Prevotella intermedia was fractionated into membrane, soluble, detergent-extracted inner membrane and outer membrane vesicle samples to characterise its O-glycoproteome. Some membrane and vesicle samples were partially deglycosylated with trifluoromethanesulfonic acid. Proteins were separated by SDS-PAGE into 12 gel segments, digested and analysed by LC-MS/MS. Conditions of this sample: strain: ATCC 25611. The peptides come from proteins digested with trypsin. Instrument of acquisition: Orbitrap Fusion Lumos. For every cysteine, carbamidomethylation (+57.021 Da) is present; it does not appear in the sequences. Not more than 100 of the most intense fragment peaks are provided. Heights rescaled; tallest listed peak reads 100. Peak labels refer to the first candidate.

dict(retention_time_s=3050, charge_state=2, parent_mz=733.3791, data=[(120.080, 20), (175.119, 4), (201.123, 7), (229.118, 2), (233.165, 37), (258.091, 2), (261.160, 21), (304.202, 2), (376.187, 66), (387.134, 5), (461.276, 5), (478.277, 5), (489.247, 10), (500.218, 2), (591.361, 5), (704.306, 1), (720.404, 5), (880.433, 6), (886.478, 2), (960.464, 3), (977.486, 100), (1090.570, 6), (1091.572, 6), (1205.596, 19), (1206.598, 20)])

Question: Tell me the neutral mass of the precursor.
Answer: 1464.744 Da, obtained as 2 × (m/z − 1.00728).

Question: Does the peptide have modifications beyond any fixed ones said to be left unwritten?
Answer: No, nothing to report.

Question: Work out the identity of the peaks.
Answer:
imm F 120.08
y1+ 175.12
ID-CO internal 201.12
ID internal 229.12
a2+ 233.17
PC internal 258.09
b2+ 261.16
b3+ 376.19
PCE internal 387.13
y4+ 478.28
y8++ 489.25
IPCE internal 500.22
y5+ 591.36
PCEIGF internal 704.31
y6+ 720.40
y7+ 880.43
y8-NH3+ 960.46
y8+ 977.49
y9+ 1090.57
y9+ isotope 1091.57
y10+ 1205.60
y10+ isotope 1206.60

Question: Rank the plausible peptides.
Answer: FIDIPCEIGFVR (high)

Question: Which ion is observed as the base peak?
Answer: That's y8+ at m/z 977.486, in other words the last 8 residues (PCEIGFVR), charge 1+.